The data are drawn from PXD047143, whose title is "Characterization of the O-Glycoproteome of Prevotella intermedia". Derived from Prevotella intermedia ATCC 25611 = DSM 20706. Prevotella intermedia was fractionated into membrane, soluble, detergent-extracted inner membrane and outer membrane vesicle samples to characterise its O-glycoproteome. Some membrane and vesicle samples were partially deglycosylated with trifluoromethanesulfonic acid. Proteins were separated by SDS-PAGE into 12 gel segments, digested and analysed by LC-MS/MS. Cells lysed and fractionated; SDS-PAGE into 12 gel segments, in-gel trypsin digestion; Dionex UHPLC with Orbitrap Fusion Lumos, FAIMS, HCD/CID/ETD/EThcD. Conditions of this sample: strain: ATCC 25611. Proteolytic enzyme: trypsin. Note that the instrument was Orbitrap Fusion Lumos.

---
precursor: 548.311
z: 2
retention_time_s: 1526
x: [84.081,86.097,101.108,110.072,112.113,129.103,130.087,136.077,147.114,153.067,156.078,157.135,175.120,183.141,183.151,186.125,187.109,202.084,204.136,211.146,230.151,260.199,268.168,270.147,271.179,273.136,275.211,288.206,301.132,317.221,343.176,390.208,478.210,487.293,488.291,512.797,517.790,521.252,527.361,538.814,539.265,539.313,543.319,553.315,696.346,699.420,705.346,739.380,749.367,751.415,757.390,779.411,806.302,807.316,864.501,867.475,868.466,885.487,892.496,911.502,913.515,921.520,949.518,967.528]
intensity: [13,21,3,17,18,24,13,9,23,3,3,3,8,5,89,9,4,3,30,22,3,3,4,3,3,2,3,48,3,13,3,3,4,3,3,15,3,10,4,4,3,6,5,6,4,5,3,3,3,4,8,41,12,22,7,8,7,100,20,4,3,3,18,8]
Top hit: [+26.0157]-ALGERPEIGK
Certainty: 35%
Neutral mass: 1094.607 Da
Fragment annotation:
m/z 147.114: y1+
m/z 204.136: y2+
m/z 317.221: y3+
m/z 543.319: y5+
m/z 699.420: y6+
m/z 885.487: y8+
m/z 211.146: b2+
m/z 268.168: b3+
m/z 553.315: b5+
m/z 779.411: b7+
m/z 390.208: b7++
m/z 892.496: b8+
m/z 949.518: b9+
m/z 129.103: y1-H2O+
m/z 130.087: y1-NH3+
m/z 186.125: y2-H2O+
m/z 187.109: y2-NH3+
m/z 867.475: y8-H2O+
m/z 868.466: y8-NH3+
m/z 183.151: a2+
m/z 751.415: a7+
m/z 864.501: a8+
m/z 921.520: a9+
m/z 539.313: prec-H2O++
m/z 343.176: int. GER
m/z 84.081: immonium K-NH3
m/z 86.097: immonium L/I
m/z 101.108: immonium K